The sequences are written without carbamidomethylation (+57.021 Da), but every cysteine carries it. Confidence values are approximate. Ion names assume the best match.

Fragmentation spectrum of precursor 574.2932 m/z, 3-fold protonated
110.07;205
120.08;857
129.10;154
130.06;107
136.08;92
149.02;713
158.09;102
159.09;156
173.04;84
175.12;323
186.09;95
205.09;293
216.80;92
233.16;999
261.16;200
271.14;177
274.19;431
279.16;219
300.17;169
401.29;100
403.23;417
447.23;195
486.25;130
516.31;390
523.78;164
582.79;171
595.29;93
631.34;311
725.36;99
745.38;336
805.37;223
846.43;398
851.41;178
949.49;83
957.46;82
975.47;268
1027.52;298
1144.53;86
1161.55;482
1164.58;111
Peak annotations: 120.08 = immonium F | 158.09 = y1-NH3 | 159.09 = immonium W | 175.12 = y1 | 233.16 = a2 | 261.16 = b2 | 274.19 = y2 | 300.17 = b3-H2O | 403.23 = y3 | 447.23 = FGK[+114.0429] internal | 486.25 = GK[+114.0429]W internal | 516.31 = y4 | 631.34 = y5 | 745.38 = y6 | 846.43 = y7 | 957.46 = y8-H2O | 975.47 = y8 | 1144.53 = y9-NH3 | 1161.55 = y9
Proposed peptide: LFGK[+114.0429]WETNDIEVR, 99%
Mods: a diglycine remnant of ubiquitin on K4
Chemical formula: C77H117N21O24
Calculated mass: 1719.8580 Da
Precursor error: -0.2 ppm
Explained intensity: 63%
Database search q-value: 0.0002
Source protein: 40s ribosomal protein s5-1 (A0A0F7SQ88)
Observed mass: 1719.858 Da
Stretches of unproven order: L1-F2, G3-K4

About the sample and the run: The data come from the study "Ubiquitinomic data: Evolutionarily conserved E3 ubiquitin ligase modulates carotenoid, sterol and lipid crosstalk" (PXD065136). Origin (species): Phaffia rhodozyma. Sample conditions: strain: CBS 6938; genotype: wild type; material: cells; time: 12 h culture; extract: K-ε-GG ubiquitin remnant peptide enrichment. Protease used: trypsin. The instrument was Q Exactive HF-X, and the fragmentation method was HCD.